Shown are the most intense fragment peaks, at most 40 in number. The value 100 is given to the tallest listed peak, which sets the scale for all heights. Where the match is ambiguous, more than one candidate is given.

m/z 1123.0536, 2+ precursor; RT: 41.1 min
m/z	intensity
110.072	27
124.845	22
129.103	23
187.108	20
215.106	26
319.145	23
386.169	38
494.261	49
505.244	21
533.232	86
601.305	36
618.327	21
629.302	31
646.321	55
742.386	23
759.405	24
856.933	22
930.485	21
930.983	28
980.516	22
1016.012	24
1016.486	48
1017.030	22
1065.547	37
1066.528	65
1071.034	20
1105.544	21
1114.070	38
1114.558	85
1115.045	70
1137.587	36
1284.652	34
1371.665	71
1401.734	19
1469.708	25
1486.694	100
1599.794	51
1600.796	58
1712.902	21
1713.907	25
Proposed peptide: DVGNFLIDSFASNTRNPYSK (very strong, 99%)
Mods: none | Calculated monoisotopic mass: 2244.0811 Da | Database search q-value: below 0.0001 | Protein: Putative CBS domain and cyclic nucleotide-regulated nucleotidyltransferase (Celly_2061, F0REA8) | Species: Cellulophaga lytica | Residues whose order the peaks leave open: G3-N4, S12-N16, P17-K20
Interpreted peaks: 129.103 is y1-18, 187.108 is a2, 215.106 is b2, 386.169 is b4, 494.261 is y4, 505.244 is a5, 533.232 is b5, 618.327 is a6, 629.302 is b6-17, 646.321 is b6, 742.386 is b7-17, 759.405 is b7, 856.933 is y15^2, 930.485 is y16^2, 930.983 is y16^2 isotope, 1016.012 is y18^2, 1065.547 is y19^2, 1066.528 is y9, 1137.587 is y10, 1284.652 is y11, 1371.665 is y12, 1486.694 is y13, 1599.794 is y14, 1600.796 is y14 isotope

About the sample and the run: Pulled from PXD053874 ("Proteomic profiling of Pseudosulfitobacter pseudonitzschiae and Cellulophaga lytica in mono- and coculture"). Species in the dataset: Cellulophaga lytica and Pseudosulfitobacter pseudonitzschiae. Recorded for this sample: material: cells from agar colonies; medium: RMAR agar (1.2% agar). The digesting enzyme was trypsin. The measurements used Orbitrap Exploris 480 as the mass spectrometer and HCD for fragmentation.